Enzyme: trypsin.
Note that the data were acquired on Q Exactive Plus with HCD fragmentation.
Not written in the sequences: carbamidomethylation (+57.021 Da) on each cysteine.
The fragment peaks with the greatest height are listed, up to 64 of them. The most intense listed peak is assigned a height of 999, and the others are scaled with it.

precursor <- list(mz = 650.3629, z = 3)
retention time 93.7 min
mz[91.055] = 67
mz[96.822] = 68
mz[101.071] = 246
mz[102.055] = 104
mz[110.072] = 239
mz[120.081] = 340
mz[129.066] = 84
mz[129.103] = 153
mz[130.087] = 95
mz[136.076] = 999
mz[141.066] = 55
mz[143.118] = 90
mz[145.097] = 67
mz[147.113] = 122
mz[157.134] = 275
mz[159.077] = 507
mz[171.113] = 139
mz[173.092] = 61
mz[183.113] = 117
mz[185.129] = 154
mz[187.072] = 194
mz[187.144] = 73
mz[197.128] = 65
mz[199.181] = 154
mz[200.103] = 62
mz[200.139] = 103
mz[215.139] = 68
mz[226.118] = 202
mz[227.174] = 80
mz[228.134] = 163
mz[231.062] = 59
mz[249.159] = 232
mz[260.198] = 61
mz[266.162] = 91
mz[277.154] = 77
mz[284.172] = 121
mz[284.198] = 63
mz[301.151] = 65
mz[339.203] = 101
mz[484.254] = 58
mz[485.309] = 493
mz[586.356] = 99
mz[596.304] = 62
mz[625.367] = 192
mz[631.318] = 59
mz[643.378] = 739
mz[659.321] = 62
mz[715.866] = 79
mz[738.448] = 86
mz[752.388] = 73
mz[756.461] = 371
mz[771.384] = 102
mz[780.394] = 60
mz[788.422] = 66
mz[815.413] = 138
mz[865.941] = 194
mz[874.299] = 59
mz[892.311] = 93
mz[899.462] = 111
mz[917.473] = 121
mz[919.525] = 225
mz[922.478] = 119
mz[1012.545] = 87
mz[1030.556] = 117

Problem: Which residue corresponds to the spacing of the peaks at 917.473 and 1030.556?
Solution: Delta = 113.083; match: leucine or isoleucine (L/I) (residue mass 113.084).

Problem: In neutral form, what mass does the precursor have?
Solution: M = (m/z − 1.00728) × 3 = 1948.067 Da.

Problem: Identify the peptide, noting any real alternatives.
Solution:
1. EQDKIVGFLYLGTPQLK [very high, 99%]

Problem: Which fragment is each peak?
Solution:
immonium Y: 136.076
y6: 643.378
internal GT: 159.077
y4: 485.309
y7: 756.461
immonium F: 120.081
immonium Q: 101.071
internal LY-CO: 249.159
y8: 919.525
internal PQ: 226.118
y6-H2O: 625.367
y1-H2O: 129.103
internal LG: 171.113
y1: 147.113
b8: 917.473
b9: 1030.556
b8-H2O: 899.462
a1: 102.055
internal PQL: 339.203
y5: 586.356
y1-NH3: 130.087
internal LG-CO: 143.118
b9-H2O: 1012.545
y7-H2O: 738.448
internal LY: 277.154
b7-H2O: 752.388
b5-H2O: 596.304
y2: 260.198
internal GT-H2O: 141.066

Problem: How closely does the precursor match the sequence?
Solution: The error is 0.0 ppm, given a calculated m/z of 650.3629.